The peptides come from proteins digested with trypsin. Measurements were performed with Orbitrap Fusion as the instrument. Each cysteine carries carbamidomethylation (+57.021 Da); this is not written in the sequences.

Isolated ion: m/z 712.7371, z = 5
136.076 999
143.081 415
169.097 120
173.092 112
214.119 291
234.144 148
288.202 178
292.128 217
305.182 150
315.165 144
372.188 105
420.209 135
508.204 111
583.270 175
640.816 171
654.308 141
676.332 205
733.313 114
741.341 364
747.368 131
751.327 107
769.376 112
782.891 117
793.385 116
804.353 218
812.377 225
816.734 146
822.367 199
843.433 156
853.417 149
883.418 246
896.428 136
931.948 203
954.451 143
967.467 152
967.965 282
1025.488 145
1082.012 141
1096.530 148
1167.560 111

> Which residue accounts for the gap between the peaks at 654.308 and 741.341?
They sit 87.033 apart, and that matches serine (S) (residue mass 87.032).

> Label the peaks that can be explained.
- y2, 234.144
- y3, 305.182
- y4, 420.209
- y5, 583.270
- y6, 654.308
- y7, 741.341
- y8, 812.377
- y9, 883.418
- y10, 954.451
- y11, 1025.488
- y12, 1096.530
- y13, 1167.560
- y19 2+, 896.428
- y20 2+, 931.948
- y21 2+, 967.467
- y23 2+, 1082.012
- b2, 143.081
- b3, 214.119
- b4, 315.165
- b5, 372.188
- b8, 751.327
- b9, 822.367
- b8-H2O, 733.313
- b9-H2O, 804.353
- internal AT, 173.092
- internal YQ, 292.128
- Y immonium, 136.076
- y21 2+ isotope, 967.965

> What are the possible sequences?
AAATGYDTAYQAAAATQAAAHAHAHAAAAAASAYDASK
Assignment confidence: 0.99

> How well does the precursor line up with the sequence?
A theoretical m/z of 712.7375 puts the error at -0.6 ppm.

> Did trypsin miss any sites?
Zero.

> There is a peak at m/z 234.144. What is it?
Peak m/z 234.144 -> y2: the last 2 residues (SK), charge 1+.

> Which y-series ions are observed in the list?
y2, y3, y4, y5, y6, y7, y8, y9, y10, y11, y12, y13, y19, y20, y21 and y23.